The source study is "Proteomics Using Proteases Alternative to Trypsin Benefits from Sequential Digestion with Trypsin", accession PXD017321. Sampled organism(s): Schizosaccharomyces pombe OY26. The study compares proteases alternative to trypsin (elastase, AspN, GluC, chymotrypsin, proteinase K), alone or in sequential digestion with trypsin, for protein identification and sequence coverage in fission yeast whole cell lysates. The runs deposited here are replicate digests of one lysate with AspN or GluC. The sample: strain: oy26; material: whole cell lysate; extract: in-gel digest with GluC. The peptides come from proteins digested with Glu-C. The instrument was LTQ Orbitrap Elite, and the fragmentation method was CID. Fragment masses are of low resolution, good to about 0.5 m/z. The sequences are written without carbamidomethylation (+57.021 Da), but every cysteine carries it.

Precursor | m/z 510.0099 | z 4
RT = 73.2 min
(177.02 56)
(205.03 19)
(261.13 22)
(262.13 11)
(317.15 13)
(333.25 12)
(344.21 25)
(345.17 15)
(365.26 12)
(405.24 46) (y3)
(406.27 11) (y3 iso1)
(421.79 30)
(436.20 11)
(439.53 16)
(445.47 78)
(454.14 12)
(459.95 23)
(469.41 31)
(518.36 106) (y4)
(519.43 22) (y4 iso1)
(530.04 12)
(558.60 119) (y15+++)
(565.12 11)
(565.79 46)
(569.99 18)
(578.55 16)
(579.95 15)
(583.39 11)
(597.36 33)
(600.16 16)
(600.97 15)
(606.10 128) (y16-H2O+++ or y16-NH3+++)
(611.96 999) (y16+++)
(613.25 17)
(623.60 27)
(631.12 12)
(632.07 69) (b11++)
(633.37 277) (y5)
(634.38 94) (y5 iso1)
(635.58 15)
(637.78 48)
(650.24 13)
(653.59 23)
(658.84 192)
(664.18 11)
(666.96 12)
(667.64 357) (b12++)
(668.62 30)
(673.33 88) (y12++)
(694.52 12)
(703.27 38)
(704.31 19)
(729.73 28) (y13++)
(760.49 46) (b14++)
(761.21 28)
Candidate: GFCSKLADRLNAADIRTE, probability 99%
Modifications: only the fixed ones | Theoretical neutral mass: 2036.0109 Da | Share of listed intensity explained: 69% | Organism: Schizosaccharomyces pombe